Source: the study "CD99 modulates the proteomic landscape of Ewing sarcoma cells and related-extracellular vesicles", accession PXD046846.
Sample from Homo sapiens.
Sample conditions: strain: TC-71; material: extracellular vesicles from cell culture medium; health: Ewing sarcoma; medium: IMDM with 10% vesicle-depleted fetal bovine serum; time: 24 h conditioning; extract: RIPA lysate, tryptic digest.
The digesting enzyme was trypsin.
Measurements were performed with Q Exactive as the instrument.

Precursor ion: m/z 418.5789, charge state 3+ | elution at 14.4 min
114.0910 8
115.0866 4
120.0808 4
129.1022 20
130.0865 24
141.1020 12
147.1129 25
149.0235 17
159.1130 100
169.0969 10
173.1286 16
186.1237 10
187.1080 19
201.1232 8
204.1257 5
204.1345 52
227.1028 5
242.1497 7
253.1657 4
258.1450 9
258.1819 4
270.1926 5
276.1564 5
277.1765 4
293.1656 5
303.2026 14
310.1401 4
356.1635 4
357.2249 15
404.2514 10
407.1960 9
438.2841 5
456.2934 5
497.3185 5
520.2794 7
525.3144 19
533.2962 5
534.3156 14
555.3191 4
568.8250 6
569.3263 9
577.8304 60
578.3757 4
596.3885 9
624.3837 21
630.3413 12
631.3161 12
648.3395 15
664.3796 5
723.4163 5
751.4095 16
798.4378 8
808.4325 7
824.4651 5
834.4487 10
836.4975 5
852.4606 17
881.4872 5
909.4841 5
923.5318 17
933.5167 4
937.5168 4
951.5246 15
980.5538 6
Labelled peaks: nothing assigned
Proposed sequence: unknown